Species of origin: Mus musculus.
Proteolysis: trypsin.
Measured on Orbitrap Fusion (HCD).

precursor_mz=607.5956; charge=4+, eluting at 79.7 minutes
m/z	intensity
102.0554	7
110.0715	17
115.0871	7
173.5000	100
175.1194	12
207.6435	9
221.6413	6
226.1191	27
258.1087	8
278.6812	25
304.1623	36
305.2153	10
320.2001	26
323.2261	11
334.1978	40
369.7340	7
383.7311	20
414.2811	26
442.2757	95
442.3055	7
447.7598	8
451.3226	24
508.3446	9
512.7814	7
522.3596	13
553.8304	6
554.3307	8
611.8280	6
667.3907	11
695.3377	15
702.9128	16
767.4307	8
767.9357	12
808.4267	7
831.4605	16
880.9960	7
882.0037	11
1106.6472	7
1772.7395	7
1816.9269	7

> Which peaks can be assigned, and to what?
175.12 y1
304.16 y2
1106.65 y7
553.83 y7^2+
702.91 y10^2+
767.43 y11^2+
831.46 y12^2+
881.00 y13^2+
442.28 b1
221.64 b1^2+
667.39 b3
334.20 b3^2+
383.73 b4^2+
447.76 b5^2+
611.83 b8^2+
414.28 a1
226.12 internal PQ
258.11 internal QE
102.06 imm E
110.07 imm H
305.22 tag ion
554.33 y7^2+ M+1
767.94 y11^2+ M+1

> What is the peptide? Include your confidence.
* (tmtpro)-HPQVQEAQVVGVK(tmtpro)DER, 99%

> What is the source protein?
Medium-chain acyl-CoA ligase ACSF2, mitochondrial (Acsf2, Q8VCW8), residues 532 to 547.

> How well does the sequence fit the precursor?
+0.2 ppm, based on a calculated m/z of 607.5955.

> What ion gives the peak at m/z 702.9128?
m/z 702.9128 = y10^2+; the last 10 residues (AQVVGVKDER), charge 2+.